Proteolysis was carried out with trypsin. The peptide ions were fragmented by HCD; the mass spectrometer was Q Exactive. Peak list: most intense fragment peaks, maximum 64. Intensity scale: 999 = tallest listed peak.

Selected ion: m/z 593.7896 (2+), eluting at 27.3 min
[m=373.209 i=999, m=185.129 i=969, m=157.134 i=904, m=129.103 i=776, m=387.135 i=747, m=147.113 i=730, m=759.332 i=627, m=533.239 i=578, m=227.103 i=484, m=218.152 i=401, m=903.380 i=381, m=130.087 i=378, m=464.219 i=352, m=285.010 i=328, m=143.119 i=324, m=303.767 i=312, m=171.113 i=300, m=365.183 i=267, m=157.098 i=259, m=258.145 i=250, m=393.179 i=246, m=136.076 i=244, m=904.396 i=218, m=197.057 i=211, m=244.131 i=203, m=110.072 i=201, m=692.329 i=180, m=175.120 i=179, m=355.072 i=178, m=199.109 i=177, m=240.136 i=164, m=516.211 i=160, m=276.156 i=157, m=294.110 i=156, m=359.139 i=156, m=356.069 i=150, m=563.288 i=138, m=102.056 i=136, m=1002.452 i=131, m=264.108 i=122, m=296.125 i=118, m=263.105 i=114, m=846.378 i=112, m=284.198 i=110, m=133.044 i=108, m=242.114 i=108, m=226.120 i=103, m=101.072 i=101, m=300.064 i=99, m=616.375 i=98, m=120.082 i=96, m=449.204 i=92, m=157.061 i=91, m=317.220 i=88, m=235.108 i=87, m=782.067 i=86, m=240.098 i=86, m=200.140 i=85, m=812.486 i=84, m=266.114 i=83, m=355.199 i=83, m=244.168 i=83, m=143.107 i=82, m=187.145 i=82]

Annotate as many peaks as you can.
{"y1+": 147.113, "y2+": 276.156, "y3+": 373.209, "y4+": 533.239, "y6+": 759.332, "y7+": 846.378, "y8+": 903.380, "y9+": 1002.452, "b2+": 185.129, "b3+": 284.198, "y1-H2O+": 129.103, "y1-NH3+": 130.087, "y2-H2O+": 258.145, "y3-H2O+": 355.199, "y4-NH3+": 516.211, "a2+": 157.134, "internal AV-CO": 143.119, "internal VG": 157.098, "internal AV": 171.113, "internal PE-CO": 199.109, "internal VGS-H2O": 226.120, "internal PE": 227.103, "internal GSP": 242.114, "internal VGS": 244.131, "internal PEC(cam)": 387.135, "E immonium": 102.056, "C(cam) immonium": 133.044}

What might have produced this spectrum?
LAVGSPEC(cam)PEK, probability 0.99

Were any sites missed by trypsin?
Count: 0.

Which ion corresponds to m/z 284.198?
m/z 284.198 is assigned as b3+, that is, the first 3 residues (LAV), charge 1+.

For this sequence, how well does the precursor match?
-4.5 ppm, based on a calculated m/z of 593.7923.

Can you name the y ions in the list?
y1, y2, y3, y4, y6, y7, y8 and y9.